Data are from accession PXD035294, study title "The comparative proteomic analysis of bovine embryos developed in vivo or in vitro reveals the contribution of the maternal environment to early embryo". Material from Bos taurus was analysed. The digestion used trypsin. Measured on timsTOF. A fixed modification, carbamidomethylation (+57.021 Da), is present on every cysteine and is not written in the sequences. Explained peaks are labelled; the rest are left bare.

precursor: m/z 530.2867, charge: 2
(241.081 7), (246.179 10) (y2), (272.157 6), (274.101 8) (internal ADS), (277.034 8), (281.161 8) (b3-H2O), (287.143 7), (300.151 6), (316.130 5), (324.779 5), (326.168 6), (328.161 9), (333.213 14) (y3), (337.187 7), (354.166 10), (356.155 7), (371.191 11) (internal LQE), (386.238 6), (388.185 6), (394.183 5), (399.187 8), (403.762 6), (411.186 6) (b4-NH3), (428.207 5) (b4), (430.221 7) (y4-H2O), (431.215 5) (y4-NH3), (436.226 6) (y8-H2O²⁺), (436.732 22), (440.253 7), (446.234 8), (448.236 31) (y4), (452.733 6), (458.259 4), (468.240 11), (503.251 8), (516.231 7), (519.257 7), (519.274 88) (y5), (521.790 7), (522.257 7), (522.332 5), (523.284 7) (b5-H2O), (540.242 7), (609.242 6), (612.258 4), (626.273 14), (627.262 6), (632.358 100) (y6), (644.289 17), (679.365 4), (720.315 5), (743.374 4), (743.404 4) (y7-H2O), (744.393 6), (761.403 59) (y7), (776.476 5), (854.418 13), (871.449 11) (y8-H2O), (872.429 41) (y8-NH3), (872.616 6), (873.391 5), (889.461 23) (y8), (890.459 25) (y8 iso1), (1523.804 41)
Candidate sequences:
#1 GLQEIADSVK | high
Chemical formula: C45H78N12O17
Theoretical neutral mass: 1058.5608 Da
Mass error: -1.8 ppm
Matched intensity: 57%
Source protein: Pyruvate dehydrogenase protein X component (PDHX, P22439)
Taxon: Bos taurus
Precursor neutral mass: 1058.559 Da
Residues the ladder does not order: G1-L2, V9-K10